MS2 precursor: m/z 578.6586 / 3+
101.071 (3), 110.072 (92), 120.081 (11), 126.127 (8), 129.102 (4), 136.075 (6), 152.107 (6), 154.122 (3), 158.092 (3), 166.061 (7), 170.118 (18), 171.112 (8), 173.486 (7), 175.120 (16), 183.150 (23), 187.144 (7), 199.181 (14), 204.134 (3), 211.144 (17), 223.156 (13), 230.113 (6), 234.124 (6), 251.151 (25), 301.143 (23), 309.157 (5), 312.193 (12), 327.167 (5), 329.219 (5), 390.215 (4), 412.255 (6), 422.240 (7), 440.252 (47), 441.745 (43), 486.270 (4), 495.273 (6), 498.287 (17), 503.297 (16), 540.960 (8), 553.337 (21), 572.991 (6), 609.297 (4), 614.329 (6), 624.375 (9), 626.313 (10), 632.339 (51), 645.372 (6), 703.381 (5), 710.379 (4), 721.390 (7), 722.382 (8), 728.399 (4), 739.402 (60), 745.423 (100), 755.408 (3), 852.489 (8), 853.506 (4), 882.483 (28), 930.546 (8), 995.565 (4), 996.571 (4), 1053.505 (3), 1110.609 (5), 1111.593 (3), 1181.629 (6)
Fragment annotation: no assignments
Best hit: unassigned
Observed mass: 1732.954 Da

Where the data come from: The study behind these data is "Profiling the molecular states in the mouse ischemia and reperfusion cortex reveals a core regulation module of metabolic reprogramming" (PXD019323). The analysed material came from Mus musculus. The study examines how lactate accumulating during the ischemia stage of ischemic stroke affects brain injury through protein lysine lactylation. Label-free proteome and lactylproteome profiling compared mouse ischemic cortex from sham mice, mice after 6 h ischemia, and mice after 1.5 h ischemia plus 24 h reperfusion, with three replicates per group. Proteolytic enzyme: trypsin. Fragmentation by HCD; spectra measured on Q Exactive Plus.